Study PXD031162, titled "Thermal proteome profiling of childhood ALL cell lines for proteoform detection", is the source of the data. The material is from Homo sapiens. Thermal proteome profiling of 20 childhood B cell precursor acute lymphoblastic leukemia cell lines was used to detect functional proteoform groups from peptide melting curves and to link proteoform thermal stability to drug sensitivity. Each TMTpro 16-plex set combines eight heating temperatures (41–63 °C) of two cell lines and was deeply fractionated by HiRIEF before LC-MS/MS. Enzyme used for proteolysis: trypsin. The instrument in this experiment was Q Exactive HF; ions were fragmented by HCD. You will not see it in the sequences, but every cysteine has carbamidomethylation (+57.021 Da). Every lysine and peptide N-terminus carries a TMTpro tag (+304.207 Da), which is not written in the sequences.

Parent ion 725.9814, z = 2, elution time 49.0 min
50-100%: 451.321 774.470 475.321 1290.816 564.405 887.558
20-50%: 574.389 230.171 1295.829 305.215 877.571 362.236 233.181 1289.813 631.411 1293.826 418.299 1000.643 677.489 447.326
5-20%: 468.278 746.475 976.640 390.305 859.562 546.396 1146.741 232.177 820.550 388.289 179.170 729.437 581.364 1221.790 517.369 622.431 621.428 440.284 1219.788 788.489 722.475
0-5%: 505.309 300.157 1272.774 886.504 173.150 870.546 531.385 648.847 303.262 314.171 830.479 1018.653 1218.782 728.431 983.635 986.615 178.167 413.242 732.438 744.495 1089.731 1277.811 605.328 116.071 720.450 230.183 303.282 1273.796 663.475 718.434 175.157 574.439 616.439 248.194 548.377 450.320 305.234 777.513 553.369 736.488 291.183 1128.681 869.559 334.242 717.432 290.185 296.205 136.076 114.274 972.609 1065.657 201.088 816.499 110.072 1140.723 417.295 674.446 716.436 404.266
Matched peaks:
- y1, 451.32
- y2, 564.41
- y3, 677.49
- y4, 820.55
- y5, 877.57
- y6, 976.64
- y7, 1089.73
- b1, 362.24
- b2, 475.32
- b3, 574.39
- b4, 631.41
- b5, 774.47
- b6, 887.56
- b7, 1000.64
- y5-H2O, 859.56
- a1, 334.24
- a2, 447.33
- a3, 546.40
- a5, 746.48
- internal-GE(+14.02), 201.09
- internal-VGE(+14.02), 300.16
- internal-GE(+14.02)I, 314.17
- internal-LVGE(+14.02), 413.24
- cleaved tag, 305.22
Peptide candidates:
* GLVGE(+14.02)IIK - highly likely
Modified residues: methylation on E5; Chemical formula: C55[13C]14H121N11[15N]4O17; Monoisotopic mass: 1449.9416 Da; Error: +4.6 ppm; Intensity explained: 56%; Cleavages seen: 7 of 7; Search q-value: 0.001; Neutral mass: 1449.948 Da; Stretches of unproven order: none